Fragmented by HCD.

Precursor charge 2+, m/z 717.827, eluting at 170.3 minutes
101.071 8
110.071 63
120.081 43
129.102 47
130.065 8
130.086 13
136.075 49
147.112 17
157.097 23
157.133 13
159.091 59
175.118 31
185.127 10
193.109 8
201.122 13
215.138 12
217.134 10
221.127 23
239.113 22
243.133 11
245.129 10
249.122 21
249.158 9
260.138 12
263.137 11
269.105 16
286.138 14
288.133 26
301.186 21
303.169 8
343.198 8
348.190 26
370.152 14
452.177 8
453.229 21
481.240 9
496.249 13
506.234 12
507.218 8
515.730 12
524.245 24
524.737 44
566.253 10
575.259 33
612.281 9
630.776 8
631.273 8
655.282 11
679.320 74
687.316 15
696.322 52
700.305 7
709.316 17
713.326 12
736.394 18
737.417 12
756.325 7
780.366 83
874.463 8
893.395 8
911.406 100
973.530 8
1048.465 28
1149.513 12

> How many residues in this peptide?
The peptide is 11 residues long.

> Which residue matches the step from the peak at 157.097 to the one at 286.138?
Observed 129.041, residue mass 129.043, matched to glutamate (E).

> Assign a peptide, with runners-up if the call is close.
(carb)-LETHMTPEMFR, firm, 99%

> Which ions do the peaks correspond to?
imm. H (110.071) | imm. F (120.081) | a1 (129.102) | b1 (157.097) | y1 (175.118) | int(TH) (239.113) | int(HM) (269.105) | b2 (286.138) | int(THM) (370.152) | y3 (453.229) | a4 (496.249) | b4-H2O (506.234) | y8-H2O 2+ (515.730) | b4 (524.245) | y8 2+ (524.737) | y9-H2O 2+ (566.253) | y9 2+ (575.259) | b10 2+ (630.776) | y10-NH3 2+ (631.273) | b5 (655.282) | y5 (679.320) | parent-NH3 2+ (709.316) | b6 (756.325) | y6 (780.366) | y7-H2O (893.395) | y7 (911.406) | y8 (1048.465) | y9 (1149.513)

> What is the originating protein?
ATP-dependent RNA helicase A (DHX9, Q08211), residues 785 to 795.

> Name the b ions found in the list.
b1, b2, b4, b5, b6 and b10.